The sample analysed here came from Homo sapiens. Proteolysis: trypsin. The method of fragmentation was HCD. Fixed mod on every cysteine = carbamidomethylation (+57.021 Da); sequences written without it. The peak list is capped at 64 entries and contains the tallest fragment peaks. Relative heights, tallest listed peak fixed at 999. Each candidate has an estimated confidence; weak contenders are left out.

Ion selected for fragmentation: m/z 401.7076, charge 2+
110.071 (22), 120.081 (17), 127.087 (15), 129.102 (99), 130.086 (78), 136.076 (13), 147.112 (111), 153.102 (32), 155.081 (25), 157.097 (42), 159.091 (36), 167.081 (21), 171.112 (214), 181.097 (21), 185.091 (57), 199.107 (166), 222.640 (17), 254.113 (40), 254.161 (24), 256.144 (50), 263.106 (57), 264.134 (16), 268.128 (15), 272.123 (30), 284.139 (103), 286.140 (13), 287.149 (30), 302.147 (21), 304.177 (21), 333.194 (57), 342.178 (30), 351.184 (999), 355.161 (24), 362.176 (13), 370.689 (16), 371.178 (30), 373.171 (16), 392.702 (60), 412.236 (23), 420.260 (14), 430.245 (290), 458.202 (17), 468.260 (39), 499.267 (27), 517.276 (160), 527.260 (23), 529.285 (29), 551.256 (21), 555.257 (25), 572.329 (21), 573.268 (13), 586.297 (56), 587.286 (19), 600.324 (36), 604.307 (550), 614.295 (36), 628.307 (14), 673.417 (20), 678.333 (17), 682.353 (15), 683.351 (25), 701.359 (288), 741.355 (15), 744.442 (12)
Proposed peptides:
  TPSSPWK, very high
Mods: none
Chemical formula: C37H55N9O11
Precursor error: -1.8 ppm
Intensity explained: 84%
From protein: Interleukin-12 receptor subunit beta-1 (IL12RB1, P42701)
Residues: 176-182
Species: Homo sapiens
Measured neutral mass: 801.401 Da
Order not fixed by the main ion series: none
What each peak is: y1-H2O = 129.102; y1-NH3 = 130.086; y1 = 147.112; int PS-CO = 157.097; immonium W = 159.091; int PS-H2O = 167.081; a2 = 171.112; b2-H2O = 181.097; int PS = 185.091; b2 = 199.107; int PSS-H2O = 254.113; int PW-CO = 256.144; b3-H2O = 268.128; int PSS = 272.123; int PW = 284.139; b3 = 286.140; y2 = 333.194; y6-H2O++ = 342.178; y6++ = 351.184; b4-H2O = 355.161; b4 = 373.171; parent-H2O++ = 392.702; y3-H2O = 412.236; y3 = 430.245; int SSPW = 458.202; y4-H2O = 499.267; y4 = 517.276; int PSSPW = 555.257; y5-H2O = 586.297; y5-NH3 = 587.286; y5 = 604.307; y6-H2O = 683.351; y6 = 701.359